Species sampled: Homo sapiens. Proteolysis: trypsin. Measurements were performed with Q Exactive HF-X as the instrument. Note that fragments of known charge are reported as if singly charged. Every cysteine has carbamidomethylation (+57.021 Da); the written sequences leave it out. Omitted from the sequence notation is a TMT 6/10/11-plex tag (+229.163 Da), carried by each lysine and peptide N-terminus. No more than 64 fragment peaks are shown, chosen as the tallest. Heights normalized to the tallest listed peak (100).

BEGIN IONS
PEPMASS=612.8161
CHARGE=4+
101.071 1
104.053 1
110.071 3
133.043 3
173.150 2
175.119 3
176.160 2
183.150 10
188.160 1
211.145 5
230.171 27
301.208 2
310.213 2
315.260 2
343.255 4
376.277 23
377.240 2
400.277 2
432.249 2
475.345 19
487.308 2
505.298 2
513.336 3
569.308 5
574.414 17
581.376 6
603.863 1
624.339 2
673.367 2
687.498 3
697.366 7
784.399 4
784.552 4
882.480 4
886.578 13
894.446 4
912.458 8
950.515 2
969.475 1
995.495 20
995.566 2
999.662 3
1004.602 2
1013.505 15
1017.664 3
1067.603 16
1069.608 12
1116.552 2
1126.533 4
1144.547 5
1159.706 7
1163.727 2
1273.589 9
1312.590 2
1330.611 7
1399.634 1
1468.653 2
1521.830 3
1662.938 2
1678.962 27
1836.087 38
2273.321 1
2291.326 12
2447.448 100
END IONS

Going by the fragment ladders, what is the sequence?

Neutral precursor mass: 2447.235 Da, from m/z 612.8161 at charge 4+.

The y series is read from the C-terminus and starts from water plus a proton (19.018):
y1 376.277: +357.259 = K(+229.16)
y2 475.345: +99.068 = V
y3 574.414: +99.069 = V
y4 687.498: +113.084 = L/I
y5 784.552: +97.054 = P
Going from the last y ion to the whole peptide (MH+): 1663.69 = residues left unassigned

Stepping through the b ions from the N-terminus, beginning from a proton (1.007):
b1 301.208: +300.201 = A with the terminal +229.16
b2 432.249: +131.041 = M
b3 569.308: +137.059 = H
b4 697.366: +128.058 = Q
b5 784.399: +87.033 = S
b6 912.458: +128.059 = Q
b7 1013.505: +101.047 = T
b8 1144.547: +131.042 = M
b9 1273.589: +129.042 = E
b10 1330.611: +57.022 = G

Across the two ladders, b 1330.611 to the complement of y 784.552: 334.09 = residues left unassigned

Partial sequence: AMHQSQTMEG(334.09 Da)PLVVK. Read L as L or I.

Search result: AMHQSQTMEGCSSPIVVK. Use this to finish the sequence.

C(cam)SS weighs 334.095, for the gap of 334.09.
Total: 2447.238 Da calculated, 2447.235 Da from the precursor.

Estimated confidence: confident
Fragment annotation: intact tag 230.171 | y1 376.277 | b7-H2O 995.495 | y2 475.345 | y3 574.414 | b7 1013.505 | b9 1273.589 | b6 912.458 | b10 1330.611 | b4 697.366 | b8 1144.547 | b3 569.308 | y5 784.552 | b5 784.399 | b8-H2O 1126.533 | b6-H2O 894.446 | immonium H 110.071 | immonium C(cam) 133.043 | y4 687.498 | b1 301.208 | b2 432.249 | internal PIV 310.213 | a8 1116.552 | b10-H2O 1312.590 | immonium M 104.053 | immonium Q 101.071